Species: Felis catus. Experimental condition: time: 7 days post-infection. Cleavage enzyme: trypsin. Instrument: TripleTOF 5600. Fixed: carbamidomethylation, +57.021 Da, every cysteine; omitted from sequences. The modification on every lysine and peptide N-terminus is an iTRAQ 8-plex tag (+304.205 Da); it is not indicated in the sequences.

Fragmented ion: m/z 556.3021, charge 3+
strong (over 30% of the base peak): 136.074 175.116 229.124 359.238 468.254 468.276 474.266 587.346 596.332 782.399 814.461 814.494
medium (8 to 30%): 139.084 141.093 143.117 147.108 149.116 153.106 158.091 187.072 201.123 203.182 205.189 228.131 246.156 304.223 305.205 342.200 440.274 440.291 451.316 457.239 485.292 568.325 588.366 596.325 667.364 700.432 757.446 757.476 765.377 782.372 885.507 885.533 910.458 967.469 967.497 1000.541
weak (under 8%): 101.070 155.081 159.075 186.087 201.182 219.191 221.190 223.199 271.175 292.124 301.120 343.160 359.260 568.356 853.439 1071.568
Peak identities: y1 at 175.116, y2 at 246.156, y3 at 359.238, y4 at 474.266, y5 at 587.346, y6 at 700.432, y7 at 757.446, y8 at 814.494, y9 at 885.507, y10 at 1000.541, y11 at 1071.568, b1 at 468.276, b2 at 596.332, b3 at 667.364, b4 at 782.399, b5 at 853.439, b6 at 910.458, b7 at 967.469, y1-17 at 158.091, y4-17 at 457.239, y4-17^2 at 229.124, b4-17 at 765.377, a1 at 440.274, AD-28 internal at 159.075, AGG internal at 186.087, AD internal at 187.072, GGL internal at 228.131, LLD internal at 342.200, imm(Q) at 101.070, imm(Y) at 136.074
Candidates:
- YQADAGGLLDLAR: confident
Chemical formula: C66[13C]7H119N20[15N]O23
Calculated monoisotopic mass: 1665.8993 Da
Mass error: -8.9 ppm
Matched intensity: 64%
Backbone bonds with an ion: 12 of 12
Protein: Acyl-CoA thioesterase 2 (LOC101092274, A0ABI8A1C5)
Organism: Felis catus
Observed mass: 1665.884 Da